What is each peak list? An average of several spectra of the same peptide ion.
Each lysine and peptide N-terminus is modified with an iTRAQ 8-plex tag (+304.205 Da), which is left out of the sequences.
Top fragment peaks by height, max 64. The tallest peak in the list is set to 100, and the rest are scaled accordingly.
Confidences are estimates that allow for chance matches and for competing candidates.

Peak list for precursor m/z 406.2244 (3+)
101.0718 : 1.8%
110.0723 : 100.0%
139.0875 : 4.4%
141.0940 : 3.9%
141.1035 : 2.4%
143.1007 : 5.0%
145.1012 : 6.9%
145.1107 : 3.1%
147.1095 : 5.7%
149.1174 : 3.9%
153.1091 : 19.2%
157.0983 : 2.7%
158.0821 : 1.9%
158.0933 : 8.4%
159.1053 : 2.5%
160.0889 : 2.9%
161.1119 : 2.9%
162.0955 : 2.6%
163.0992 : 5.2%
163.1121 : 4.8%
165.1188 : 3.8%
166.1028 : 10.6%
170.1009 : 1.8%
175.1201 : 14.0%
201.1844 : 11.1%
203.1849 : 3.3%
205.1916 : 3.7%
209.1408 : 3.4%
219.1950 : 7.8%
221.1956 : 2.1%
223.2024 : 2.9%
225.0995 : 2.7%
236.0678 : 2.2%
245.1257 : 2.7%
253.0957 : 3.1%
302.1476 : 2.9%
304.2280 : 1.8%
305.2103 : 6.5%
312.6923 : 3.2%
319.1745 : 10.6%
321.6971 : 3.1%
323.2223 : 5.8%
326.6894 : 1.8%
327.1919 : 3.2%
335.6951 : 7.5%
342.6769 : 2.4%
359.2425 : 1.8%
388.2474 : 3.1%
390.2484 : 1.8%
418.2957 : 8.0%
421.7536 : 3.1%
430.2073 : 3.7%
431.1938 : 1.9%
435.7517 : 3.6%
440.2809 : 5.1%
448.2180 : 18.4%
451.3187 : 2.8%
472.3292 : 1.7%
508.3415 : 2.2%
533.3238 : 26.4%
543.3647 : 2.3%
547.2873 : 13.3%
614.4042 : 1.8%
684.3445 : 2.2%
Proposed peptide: LDHVEGSR
How sure: 0.99
Also possible: n/a
Molecular formula: C44[13C]7H85N16[15N]O17
Monoisotopic mass: 1215.6515 Da
Bond coverage: 6 of 7
Source protein: Glycerol kinase (glpK, P0A6F3)
Species: Escherichia coli
Residues the ladder does not order: G6-S7
Annotated peaks:
101.0718 : 1.8% [unknown]
110.0723 : 100.0% [Imm-H]
139.0875 : 4.4% [unknown]
141.0940 : 3.9% [unknown]
141.1035 : 2.4% [unknown]
143.1007 : 5.0% [unknown]
145.1012 : 6.9% [unknown]
145.1107 : 3.1% [unknown]
147.1095 : 5.7% [unknown]
149.1174 : 3.9% [unknown]
153.1091 : 19.2% [unknown]
157.0983 : 2.7% [unknown]
158.0821 : 1.9% [unknown]
158.0933 : 8.4% [y1-NH3]
159.1053 : 2.5% [unknown]
160.0889 : 2.9% [y3^2]
161.1119 : 2.9% [unknown]
162.0955 : 2.6% [unknown]
163.0992 : 5.2% [unknown]
163.1121 : 4.8% [unknown]
165.1188 : 3.8% [unknown]
166.1028 : 10.6% [unknown]
170.1009 : 1.8% [unknown]
175.1201 : 14.0% [y1]
201.1844 : 11.1% [unknown]
203.1849 : 3.3% [unknown]
205.1916 : 3.7% [unknown]
209.1408 : 3.4% [unknown]
219.1950 : 7.8% [unknown]
221.1956 : 2.1% [unknown]
223.2024 : 2.9% [unknown]
225.0995 : 2.7% [int(DH-CO)]
236.0678 : 2.2% [unknown]
245.1257 : 2.7% [y2-NH3]
253.0957 : 3.1% [int(DH)]
302.1476 : 2.9% [y3-NH3]
304.2280 : 1.8% [unknown]
305.2103 : 6.5% [intact tag]
312.6923 : 3.2% [unknown]
319.1745 : 10.6% [y3]
321.6971 : 3.1% [unknown]
323.2223 : 5.8% [unknown]
326.6894 : 1.8% [b3-H2O^2]
327.1919 : 3.2% [unknown]
335.6951 : 7.5% [b3^2]
342.6769 : 2.4% [y6^2]
359.2425 : 1.8% [unknown]
388.2474 : 3.1% [unknown]
390.2484 : 1.8% [unknown]
418.2957 : 8.0% [b1]
421.7536 : 3.1% [unknown]
430.2073 : 3.7% [y4-H2O]
431.1938 : 1.9% [y4-NH3]
435.7517 : 3.6% [unknown]
440.2809 : 5.1% [unknown]
448.2180 : 18.4% [y4]
451.3187 : 2.8% [unknown]
472.3292 : 1.7% [unknown]
508.3415 : 2.2% [unknown]
533.3238 : 26.4% [b2]
543.3647 : 2.3% [unknown]
547.2873 : 13.3% [y5]
614.4042 : 1.8% [unknown]
684.3445 : 2.2% [y6]

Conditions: The sample material stems from Escherichia coli. How were the ions fragmented? By HCD.